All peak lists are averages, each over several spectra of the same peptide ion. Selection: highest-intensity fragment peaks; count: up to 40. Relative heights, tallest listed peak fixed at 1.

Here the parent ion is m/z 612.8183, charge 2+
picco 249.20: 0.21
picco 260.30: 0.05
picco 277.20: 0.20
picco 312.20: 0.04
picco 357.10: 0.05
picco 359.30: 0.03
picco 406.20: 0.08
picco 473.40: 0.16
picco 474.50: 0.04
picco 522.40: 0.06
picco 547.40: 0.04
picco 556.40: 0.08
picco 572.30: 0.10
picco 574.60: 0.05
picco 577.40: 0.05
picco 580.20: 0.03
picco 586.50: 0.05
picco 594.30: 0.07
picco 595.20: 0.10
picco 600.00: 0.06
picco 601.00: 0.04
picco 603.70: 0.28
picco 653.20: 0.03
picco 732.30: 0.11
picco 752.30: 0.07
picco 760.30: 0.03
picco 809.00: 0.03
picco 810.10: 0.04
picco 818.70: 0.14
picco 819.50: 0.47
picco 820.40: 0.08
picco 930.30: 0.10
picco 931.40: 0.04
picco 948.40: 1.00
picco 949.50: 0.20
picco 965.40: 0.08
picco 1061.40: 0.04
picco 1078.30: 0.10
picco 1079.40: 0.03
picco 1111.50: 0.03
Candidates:
1) LYESC[+57.0215]VNVLK - 0.99
Mods: carbamidomethylation on C5
Chemical formula: C54H89N13O17S
Monoisotopic mass: 1223.6220 Da
Protein match: ATP phosphoribosyltransferase (his1, P40373)
Position in protein: 21-30
Stretches of unproven order: none
Interpreted peaks: 249.20: a2 | 260.30: y2 | 277.20: b2 | 359.30: y3 | 406.20: b3 | 473.40: y4 | 474.50: y4 isotope | 556.40: y9²⁺ | 572.30: y5 | 603.70: precursor-H2O²⁺ | 653.20: b5 | 732.30: y6 | 752.30: b6 | 819.50: y7 | 820.40: y7 isotope | 930.30: y8-H2O | 948.40: y8 | 949.50: y8 isotope | 965.40: b8 | 1061.40: b9-NH3 | 1078.30: b9 | 1079.40: b9 isotope | 1111.50: y9

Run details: The sample was obtained from Schizosaccharomyces pombe. MS2 fragmentation method: CID. The fragment scans are low resolution (about ±0.5 m/z).